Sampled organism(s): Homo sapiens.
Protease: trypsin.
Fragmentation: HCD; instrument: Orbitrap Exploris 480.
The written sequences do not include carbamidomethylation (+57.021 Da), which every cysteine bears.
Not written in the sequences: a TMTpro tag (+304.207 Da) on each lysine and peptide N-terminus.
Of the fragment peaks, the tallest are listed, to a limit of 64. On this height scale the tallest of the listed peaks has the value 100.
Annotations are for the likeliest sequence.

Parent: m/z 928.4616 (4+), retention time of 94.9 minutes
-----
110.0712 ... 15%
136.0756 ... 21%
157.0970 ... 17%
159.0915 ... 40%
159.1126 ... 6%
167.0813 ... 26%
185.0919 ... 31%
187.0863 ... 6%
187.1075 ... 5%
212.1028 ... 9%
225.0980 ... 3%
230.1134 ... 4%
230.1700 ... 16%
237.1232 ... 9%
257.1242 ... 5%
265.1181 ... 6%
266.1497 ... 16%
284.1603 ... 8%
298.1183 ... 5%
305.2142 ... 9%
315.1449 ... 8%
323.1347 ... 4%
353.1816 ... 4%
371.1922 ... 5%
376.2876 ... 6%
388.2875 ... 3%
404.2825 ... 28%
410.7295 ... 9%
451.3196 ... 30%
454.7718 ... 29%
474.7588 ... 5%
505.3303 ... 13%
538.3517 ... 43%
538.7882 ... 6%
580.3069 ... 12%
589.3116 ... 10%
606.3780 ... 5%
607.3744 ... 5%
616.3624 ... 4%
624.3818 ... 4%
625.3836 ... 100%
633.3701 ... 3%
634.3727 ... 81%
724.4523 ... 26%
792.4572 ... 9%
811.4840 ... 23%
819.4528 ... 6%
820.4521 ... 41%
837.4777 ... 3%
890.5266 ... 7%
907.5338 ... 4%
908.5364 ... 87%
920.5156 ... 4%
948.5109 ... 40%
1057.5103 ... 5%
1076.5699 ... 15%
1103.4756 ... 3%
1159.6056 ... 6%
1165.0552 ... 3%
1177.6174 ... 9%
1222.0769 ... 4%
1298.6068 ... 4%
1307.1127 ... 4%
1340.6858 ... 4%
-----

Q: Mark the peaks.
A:
* 625.3836 = y3+
* 908.5364 = y6+
* 634.3727 = b3+
* 538.3517 = y2+
* 820.4521 = b4+
* 159.0915 = Imm-W
* 948.5109 = b5+
* 185.0919 = int PS
* 451.3196 = y1+
* 454.7718 = y6++
* 404.2825 = b1+
* 167.0813 = int PS-H2O
* 724.4523 = y4+
* 811.4840 = y5+
* 136.0756 = Imm-Y
* 157.0970 = int PS-CO
* 266.1497 = int VPS-H2O
* 110.0712 = Imm-H
* 1076.5699 = b6+
* 505.3303 = b2+
* 212.1028 = int QT-H2O
* 792.4572 = a4+
* 305.2142 = whole tag
* 1177.6174 = b7+
* 237.1232 = int TY-CO
* 315.1449 = int WQ
* 284.1603 = int VPS
* 890.5266 = y6-H2O+
* 265.1181 = int TY
* 1159.6056 = b7-H2O+
* 376.2876 = a1+
* 159.1126 = int SV-CO
* 371.1922 = int PSVS
* 607.3744 = y3-H2O+
* 187.1075 = int SV
* 606.3780 = a3+
* 1057.5103 = b15++
* 257.1242 = int QQ
* 616.3624 = b3-H2O+
* 1222.0769 = b19++
* 230.1134 = int QT
* 920.5156 = a5+
* 1340.6858 = b8+
* 1165.0552 = b18++
* 225.0980 = int HS

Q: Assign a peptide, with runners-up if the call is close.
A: {"VTEWQQTYTYDSGIHSGANTCVPSVSSK": 0.99}

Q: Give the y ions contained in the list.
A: y1, y2, y3, y4, y5 and y6.

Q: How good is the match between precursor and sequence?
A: The error is -0.2 ppm, given a calculated m/z of 928.4618.

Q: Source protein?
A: Junction plakoglobin (JUP, P14923), residues 13 to 40.

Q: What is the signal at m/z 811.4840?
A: The peak at m/z 811.4840 is y5+: the last 5 residues (SVSSK), charge 1+.